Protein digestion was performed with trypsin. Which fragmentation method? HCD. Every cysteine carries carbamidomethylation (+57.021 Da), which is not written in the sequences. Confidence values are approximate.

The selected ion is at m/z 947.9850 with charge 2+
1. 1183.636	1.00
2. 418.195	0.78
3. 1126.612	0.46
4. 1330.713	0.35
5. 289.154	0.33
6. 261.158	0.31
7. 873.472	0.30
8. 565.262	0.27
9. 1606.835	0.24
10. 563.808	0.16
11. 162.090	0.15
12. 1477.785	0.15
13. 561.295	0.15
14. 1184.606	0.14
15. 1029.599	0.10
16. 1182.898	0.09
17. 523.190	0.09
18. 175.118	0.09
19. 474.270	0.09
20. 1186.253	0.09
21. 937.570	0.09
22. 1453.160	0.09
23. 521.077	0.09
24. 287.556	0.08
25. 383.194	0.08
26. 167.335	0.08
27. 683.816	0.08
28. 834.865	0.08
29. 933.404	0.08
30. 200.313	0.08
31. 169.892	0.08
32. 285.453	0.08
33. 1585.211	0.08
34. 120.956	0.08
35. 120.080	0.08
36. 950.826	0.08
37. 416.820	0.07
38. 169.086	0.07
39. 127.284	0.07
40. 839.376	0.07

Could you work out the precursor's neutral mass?
From (m/z − 1.00728) × 2 we get 1893.955 Da.

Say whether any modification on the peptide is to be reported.
Yes, this peptide has acetylation on the N-terminus.

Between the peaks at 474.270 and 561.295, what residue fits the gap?
Gap 87.025: serine (S), residue mass 87.032.

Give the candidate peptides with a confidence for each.
(+42.01)-FVEFFGPGVAQLSIADR
Confidence: 99%
Other possibilities: none in contention

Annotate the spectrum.
- 120.080: F immonium
- 162.090: a1
- 175.118: y1
- 261.158: a2
- 289.154: b2
- 418.195: b3
- 474.270: y4
- 561.295: y5
- 563.808: y11(2+)
- 565.262: b4
- 873.472: y8
- 1126.612: y11
- 1183.636: y12
- 1330.713: y13
- 1477.785: y14
- 1606.835: y15

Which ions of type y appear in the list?
y1, y4, y5, y8, y11, y12, y13, y14 and y15.

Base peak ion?
It is y12 at m/z 1183.636: the last 12 residues (GPGVAQLSIADR), charge 1+.

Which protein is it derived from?
Cytoplasmic aconitate hydratase (ACO1, P21399), residues 277 to 293.